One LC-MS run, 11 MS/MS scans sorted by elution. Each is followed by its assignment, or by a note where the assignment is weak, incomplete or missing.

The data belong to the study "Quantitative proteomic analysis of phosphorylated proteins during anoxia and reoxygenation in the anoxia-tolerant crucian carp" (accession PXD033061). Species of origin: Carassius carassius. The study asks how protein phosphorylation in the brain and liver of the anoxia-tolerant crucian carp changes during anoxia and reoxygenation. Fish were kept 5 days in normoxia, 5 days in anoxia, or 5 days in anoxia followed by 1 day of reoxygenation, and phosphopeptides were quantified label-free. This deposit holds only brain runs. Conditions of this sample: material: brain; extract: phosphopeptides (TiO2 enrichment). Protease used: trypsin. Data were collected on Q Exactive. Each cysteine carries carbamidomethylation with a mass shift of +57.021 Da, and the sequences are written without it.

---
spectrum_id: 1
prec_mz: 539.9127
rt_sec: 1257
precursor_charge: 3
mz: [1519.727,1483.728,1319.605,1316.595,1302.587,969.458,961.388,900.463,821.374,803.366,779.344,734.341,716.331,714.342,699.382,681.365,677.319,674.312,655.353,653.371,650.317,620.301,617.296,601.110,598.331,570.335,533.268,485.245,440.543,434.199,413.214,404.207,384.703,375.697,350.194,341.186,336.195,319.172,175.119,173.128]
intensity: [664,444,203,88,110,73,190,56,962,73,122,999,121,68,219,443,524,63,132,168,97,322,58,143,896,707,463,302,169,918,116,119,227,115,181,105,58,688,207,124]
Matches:
1. SRTAS(ph)LTSGGSVDGSR [weak, 50%]
2. S(ph)RTASLTSGGSVDGSR [very weak, 35%]
3. SRT(ph)ASLTSGGSVDGSR [very weak, 15%]
Same sequence; the site is what is uncertain.
Fragment ions for the leading candidate: [(734.341, "y8"), (821.374, "y9"), (434.199, "y4"), (598.331, "b6-H3PO4"), (319.172, "y3"), (677.319, "y7"), (533.268, "y5"), (620.301, "y6"), (485.245, "b5-H3PO4"), (699.382, "b7-H3PO4"), (175.119, "y1"), (350.194, "b7-H3PO4^2+"), (779.344, "b7-H2O"), (716.331, "y8-H2O"), (803.366, "y9-H2O")]

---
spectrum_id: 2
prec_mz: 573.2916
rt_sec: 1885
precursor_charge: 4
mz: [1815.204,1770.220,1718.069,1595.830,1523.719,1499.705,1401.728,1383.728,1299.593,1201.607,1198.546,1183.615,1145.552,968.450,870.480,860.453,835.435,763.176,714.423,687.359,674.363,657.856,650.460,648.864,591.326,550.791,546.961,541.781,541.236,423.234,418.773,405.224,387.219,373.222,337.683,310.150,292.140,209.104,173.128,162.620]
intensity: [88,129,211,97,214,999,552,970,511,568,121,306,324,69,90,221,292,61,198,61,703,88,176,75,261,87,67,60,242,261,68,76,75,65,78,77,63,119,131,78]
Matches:
1. AHTLPATVSLTTESS(ph)PGKREK [moderate, 75%]
2. AHTLPATVSLTTES(ph)SPGKREK [very weak, 20%]
Same sequence; the site is what is uncertain.
Fragment ions for the leading candidate: [(1499.705, "y13"), (674.363, "b7-H2O"), (1201.607, "y11-H3PO4"), (1401.728, "y13-H3PO4"), (1299.593, "y11"), (591.326, "b6"), (423.234, "b4"), (860.453, "b9-H2O"), (714.423, "y6"), (1198.546, "y10"), (209.104, "b2"), (870.480, "y8-H3PO4"), (657.856, "y12-H3PO4^2+"), (550.791, "y10-H3PO4^2+"), (337.683, "b7-H2O^2+"), (310.150, "b3"), (405.224, "b4-H2O"), (387.219, "b8-H2O^2+"), (968.450, "y8"), (292.140, "b3-H2O")]

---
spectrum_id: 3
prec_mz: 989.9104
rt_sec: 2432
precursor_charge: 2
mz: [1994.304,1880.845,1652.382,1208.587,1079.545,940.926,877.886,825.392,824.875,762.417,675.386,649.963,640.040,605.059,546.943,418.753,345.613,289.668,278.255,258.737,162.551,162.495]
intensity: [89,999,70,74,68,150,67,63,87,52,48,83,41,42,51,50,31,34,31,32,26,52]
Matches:
1. TMS(ph)NEQESTESPFQKR [moderate, 75%]
2. T(ph)MSNEQESTESPFQKR [very weak, 15%]
Same sequence; the site is what is uncertain.
Fragment ions for the leading candidate: [(940.926, "precursor-H3PO4^2+"), (824.875, "y14-H3PO4^2+"), (1208.587, "y10"), (1079.545, "y9"), (762.417, "y6"), (675.386, "y5")]

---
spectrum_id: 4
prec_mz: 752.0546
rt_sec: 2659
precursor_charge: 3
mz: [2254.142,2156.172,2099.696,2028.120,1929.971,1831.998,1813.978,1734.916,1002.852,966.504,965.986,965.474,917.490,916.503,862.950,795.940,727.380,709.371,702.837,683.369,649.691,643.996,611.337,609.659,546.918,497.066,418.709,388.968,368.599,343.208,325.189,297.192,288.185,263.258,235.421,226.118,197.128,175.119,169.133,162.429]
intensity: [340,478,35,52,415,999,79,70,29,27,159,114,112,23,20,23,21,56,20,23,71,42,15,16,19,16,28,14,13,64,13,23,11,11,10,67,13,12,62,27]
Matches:
1. GAPVPSGPKPFAARPTAAAS(ph)PAR [moderate, 80%]
2. GAPVPSGPKPFAARPT(ph)AAASPAR [very weak, 10%]
Same sequence; the site is what is uncertain.
Fragment ions for the leading candidate: [(1831.998, "y19-H3PO4"), (1929.971, "y19"), (2254.142, "precursor"), (1813.978, "b20-H3PO4"), (226.118, "b3"), (343.208, "y3"), (169.133, "int(PV-CO)"), (709.371, "y21^3+"), (2028.120, "y21-H3PO4"), (916.503, "y19-H3PO4^2+"), (297.192, "a4"), (795.940, "y16-H3PO4^2+"), (683.369, "y14-H3PO4^2+"), (325.189, "b4"), (197.128, "int(PV)"), (175.119, "y1")]

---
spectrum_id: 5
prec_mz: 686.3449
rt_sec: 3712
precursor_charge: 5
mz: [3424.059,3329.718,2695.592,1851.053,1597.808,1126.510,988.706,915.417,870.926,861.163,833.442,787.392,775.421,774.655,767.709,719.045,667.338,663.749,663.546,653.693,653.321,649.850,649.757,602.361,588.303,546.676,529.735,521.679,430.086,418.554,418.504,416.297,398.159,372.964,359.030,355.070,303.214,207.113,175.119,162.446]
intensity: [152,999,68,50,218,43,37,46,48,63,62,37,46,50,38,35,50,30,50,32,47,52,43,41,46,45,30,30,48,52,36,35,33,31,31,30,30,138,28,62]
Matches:
1. SFMERPPS(ph)PDRPSLPLRPQPQTSGSGEIKR [very weak, 30%]
2. S(ph)FMERPPSPDRPSLPLRPQPQTSGSGEIKR [very weak, 20%]
Same sequence; the site is what is uncertain.
Fragment ions for the leading candidate: [(207.113, "a2"), (833.442, "y8"), (1126.510, "b10-H3PO4"), (602.361, "y5"), (416.297, "y3"), (303.214, "y2"), (175.119, "y1")]

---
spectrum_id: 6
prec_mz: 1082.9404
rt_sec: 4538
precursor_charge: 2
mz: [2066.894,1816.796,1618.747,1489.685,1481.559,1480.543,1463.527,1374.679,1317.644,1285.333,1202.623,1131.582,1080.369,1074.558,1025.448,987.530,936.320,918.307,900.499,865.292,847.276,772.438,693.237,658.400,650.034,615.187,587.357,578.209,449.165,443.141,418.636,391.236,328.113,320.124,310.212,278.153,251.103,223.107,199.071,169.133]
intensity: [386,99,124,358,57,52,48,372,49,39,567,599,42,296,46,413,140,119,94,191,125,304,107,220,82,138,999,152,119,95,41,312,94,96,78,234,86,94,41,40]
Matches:
1. SYS(ph)EEDGDAGSSQNAPVLMK [strong, 95%]
2. S(ph)YSEEDGDAGSSQNAPVLMK [very weak, 5%]
Same sequence; the site is what is uncertain.
Chemical formula: C85H134N23O39PS | Precursor mass error: -0.2 ppm | Intensity explained: 83% | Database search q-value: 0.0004 | Order not fixed by the main ion series: S1-Y2, S3-E4, P16-V17, M19-K20
Fragment ions for the leading candidate: [(587.357, "y5"), (1131.582, "y11"), (1202.623, "y12"), (987.530, "y9"), (1374.679, "y14"), (1489.685, "y15"), (391.236, "y3"), (772.438, "y7"), (1074.558, "y10"), (278.153, "y2"), (658.400, "y6"), (865.292, "b8-H3PO4"), (578.209, "b5-H3PO4"), (936.320, "b9-H3PO4"), (1618.747, "y16"), (449.165, "b4-H3PO4"), (693.237, "b6-H3PO4"), (1816.796, "y18-H3PO4"), (320.124, "b3-H3PO4"), (900.499, "y8"), (223.107, "a2"), (251.103, "b2"), (310.212, "int(PVL)"), (1481.559, "b15-H3PO4 13C"), (1480.543, "b15-H3PO4"), (1317.644, "y13"), (1080.369, "b11-H3PO4")]

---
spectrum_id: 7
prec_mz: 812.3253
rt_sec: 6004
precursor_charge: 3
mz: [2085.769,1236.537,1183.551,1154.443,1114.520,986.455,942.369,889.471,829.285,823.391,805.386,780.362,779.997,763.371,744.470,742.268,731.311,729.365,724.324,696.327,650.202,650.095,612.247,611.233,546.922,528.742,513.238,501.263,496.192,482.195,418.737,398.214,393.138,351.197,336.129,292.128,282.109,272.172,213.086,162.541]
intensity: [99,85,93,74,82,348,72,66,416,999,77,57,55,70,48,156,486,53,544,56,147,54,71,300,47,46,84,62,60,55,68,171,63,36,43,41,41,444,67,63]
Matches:
1. TDHGAEIVYQS(ph)PDISMDGS(ph)PR [very strong, 99%]
Chemical formula: C95H149N27O42P2S | Precursor mass error: -0.4 ppm | Intensity explained: 81% | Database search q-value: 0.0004 | Order not fixed by the main ion series: T1-A5, P12-D13, M16-D17, G18-S19, P20-R21
Fragment ions: [(823.391, "b8"), (724.324, "b7"), (731.311, "y7-H3PO4"), (272.172, "y2"), (829.285, "y7"), (986.455, "b9"), (611.233, "b6"), (398.214, "y4-H3PO4"), (742.268, "y6"), (1183.551, "b11-H3PO4"), (513.238, "y5-H3PO4"), (1114.520, "b10"), (805.386, "b8-H2O"), (1154.443, "y10"), (942.369, "y8"), (612.247, "y11-H3PO4^2+"), (213.086, "int(PD)"), (496.192, "y4"), (696.327, "a7"), (482.195, "b5"), (528.742, "y10-H3PO4^2+"), (336.129, "b3-H2O"), (292.128, "int(YQ)")]

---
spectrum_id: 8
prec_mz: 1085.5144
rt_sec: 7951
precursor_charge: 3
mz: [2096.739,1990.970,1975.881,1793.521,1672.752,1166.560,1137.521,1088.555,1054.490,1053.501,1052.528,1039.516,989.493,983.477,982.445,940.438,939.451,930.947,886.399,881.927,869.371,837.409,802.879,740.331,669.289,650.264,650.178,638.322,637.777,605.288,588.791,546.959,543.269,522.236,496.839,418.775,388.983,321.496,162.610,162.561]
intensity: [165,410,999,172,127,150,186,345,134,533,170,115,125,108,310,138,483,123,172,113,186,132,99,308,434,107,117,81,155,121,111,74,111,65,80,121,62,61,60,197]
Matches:
1. VTQRELS(ph)NEHVTESVADLLALEAPM(ox)DYK [weak, 55%]
2. VT(ph)QRELSNEHVTESVADLLALEAPM(ox)DYK [very weak, 35%]
Same sequence; the site is what is uncertain.
Fragment ions for the leading candidate: [(1975.881, "b17"), (1053.501, "y9"), (939.451, "b17-H3PO4^2+"), (669.289, "y5"), (1990.970, "b18-H3PO4"), (982.445, "y8"), (740.331, "y6"), (869.371, "y7"), (886.399, "b15-H2O^2+"), (1052.528, "b19-H3PO4^2+"), (637.777, "b10^2+"), (1166.560, "y10"), (1672.752, "b14-H2O"), (989.493, "y9-CH4SO"), (605.288, "y5-CH4SO"), (1039.516, "b9-H3PO4"), (881.927, "b16-H3PO4^2+"), (588.791, "b10-H3PO4^2+"), (638.322, "b11-H3PO4^2+")]

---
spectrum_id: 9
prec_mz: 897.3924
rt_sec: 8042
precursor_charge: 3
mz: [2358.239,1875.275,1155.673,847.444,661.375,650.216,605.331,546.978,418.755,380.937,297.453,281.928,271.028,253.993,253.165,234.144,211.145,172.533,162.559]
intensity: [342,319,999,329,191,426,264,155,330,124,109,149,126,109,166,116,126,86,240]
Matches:
1. LRPFFEGMS(ph)QSSS(ph)QTEIGSLNSK [very weak, 5%]
2. LRPFFEGMSQS(ph)SS(ph)QTEIGSLNSK [very weak, 5%]
3. LRPFFEGMSQSS(ph)S(ph)QTEIGSLNSK [very weak, 5%]
4. LRPFFEGMS(ph)QSS(ph)SQTEIGSLNSK [very weak, 5%]
Same sequence; the site is what is uncertain.
Fragment ions for the leading candidate: [(847.444, "b7"), (605.331, "y6"), (661.375, "b5"), (253.165, "b2-NH3"), (234.144, "y2")]

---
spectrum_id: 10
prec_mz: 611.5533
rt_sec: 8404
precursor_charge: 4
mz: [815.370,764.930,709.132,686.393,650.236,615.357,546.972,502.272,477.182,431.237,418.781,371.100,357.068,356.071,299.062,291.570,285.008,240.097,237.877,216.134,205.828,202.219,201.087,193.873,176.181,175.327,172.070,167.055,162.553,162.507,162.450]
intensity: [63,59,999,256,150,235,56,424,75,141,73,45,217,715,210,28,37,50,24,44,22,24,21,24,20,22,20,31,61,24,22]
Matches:
1. SKT(ph)FDWAEFRPIAQALAQQR [moderate, 75%]
2. S(ph)KTFDWAEFRPIAQALAQQR [very weak, 15%]
Same sequence; the site is what is uncertain.
Fragment ions for the leading candidate: [(502.272, "y4"), (686.393, "y6"), (615.357, "y5"), (431.237, "y3"), (815.370, "b13^2+"), (216.134, "b2")]

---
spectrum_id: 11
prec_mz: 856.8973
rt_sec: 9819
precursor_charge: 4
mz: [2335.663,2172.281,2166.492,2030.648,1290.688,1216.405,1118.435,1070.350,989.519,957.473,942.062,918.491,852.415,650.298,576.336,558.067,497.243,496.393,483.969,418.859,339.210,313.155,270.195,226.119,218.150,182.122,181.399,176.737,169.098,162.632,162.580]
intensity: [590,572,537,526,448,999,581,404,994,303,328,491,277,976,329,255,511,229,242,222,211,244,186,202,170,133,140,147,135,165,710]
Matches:
1. RLS(ph)NVSSSGSINMTDS(ph)PQLSTLADQVSASLAK [weak, 60%]
2. RLS(ph)NVSSSGSINMT(ph)DSPQLSTLADQVSASLAK [very weak, 10%]
Same sequence; the site is what is uncertain.
Fragment ions for the leading candidate: [(989.519, "y10"), (650.298, "b5"), (918.491, "y9"), (1290.688, "y13"), (576.336, "y6"), (957.473, "b10-H3PO4"), (339.210, "b3-H3PO4"), (270.195, "b2"), (218.150, "y2")]